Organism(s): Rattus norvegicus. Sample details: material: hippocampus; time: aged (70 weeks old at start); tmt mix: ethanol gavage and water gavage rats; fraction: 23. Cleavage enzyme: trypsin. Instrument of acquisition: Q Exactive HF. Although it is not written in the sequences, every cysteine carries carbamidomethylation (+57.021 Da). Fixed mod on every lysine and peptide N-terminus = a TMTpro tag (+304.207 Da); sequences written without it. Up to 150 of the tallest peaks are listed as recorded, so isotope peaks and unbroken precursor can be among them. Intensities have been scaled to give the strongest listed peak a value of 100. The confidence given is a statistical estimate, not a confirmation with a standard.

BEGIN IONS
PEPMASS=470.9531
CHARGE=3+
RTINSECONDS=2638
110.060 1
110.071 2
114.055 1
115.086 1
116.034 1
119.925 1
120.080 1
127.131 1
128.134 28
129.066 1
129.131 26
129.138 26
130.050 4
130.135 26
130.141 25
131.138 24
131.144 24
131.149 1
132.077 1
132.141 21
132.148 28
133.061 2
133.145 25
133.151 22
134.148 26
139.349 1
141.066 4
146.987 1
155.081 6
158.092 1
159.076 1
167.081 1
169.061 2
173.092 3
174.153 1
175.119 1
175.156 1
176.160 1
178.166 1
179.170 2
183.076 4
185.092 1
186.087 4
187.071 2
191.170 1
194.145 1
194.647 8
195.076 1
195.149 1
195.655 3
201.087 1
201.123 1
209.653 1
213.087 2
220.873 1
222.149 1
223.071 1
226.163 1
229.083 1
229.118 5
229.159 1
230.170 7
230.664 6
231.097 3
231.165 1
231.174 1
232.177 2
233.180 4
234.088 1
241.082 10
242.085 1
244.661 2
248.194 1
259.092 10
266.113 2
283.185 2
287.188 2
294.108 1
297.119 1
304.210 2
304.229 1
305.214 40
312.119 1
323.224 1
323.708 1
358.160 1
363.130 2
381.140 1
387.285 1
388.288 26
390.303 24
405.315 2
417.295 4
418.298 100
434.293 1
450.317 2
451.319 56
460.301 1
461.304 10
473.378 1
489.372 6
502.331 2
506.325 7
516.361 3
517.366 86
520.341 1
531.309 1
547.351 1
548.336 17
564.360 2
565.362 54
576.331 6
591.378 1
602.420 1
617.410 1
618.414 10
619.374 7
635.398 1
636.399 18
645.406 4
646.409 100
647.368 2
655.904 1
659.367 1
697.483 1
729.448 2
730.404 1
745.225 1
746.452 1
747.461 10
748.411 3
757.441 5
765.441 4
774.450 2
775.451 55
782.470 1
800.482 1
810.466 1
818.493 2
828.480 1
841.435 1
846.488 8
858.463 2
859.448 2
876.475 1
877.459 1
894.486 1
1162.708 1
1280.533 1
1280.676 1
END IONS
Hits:
* IVEEANK - 0.99
Mods: only the fixed ones
Calculated mass: 1409.8375 Da
Precursor error: -0.0 ppm
Intensity explained: 84%
Bonds covered: 6 of 6
Precursor neutral mass: 1409.837 Da
Stretches of unproven order: none
Identified fragments: 127.13 reporter ion, 128.13 reporter ion, 129.13 reporter ion, 129.14 reporter ion, 130.14 reporter ion, 130.14 reporter ion, 131.14 reporter ion, 131.14 reporter ion, 131.15 reporter ion, 132.14 reporter ion, 132.15 reporter ion, 133.15 reporter ion, 133.15 reporter ion, 134.15 reporter ion, 158.09 int. AN-CO, 173.09 int. EA-CO, 183.08 int. EA-H2O, 186.09 int. AN, 201.09 int. EA, 201.12 int. VE-CO, 226.16 y1++, 229.12 int. VE, 231.10 int. EE-CO, 241.08 int. EE-H2O, 242.09 int. EE-H2O iso1, 259.09 int. EE, 283.19 y2++, 305.21 intact tag, 358.16 int. VEE, 390.30 a1, 418.30 b1, 434.29 y1-NH3, 451.32 y1, 489.37 a2, 517.37 b2, 547.35 y2-H2O, 548.34 y2-NH3, 565.36 y2, 618.41 a3, 619.37 y3-NH3, 636.40 y3, 646.41 b3, 747.46 a4, 748.41 y4-NH3, 757.44 b4-H2O, 765.44 y4, 775.45 b4, 818.49 a5, 828.48 b5-H2O, 846.49 b5, 876.48 y5-H2O, 877.46 y5-NH3, 894.49 y5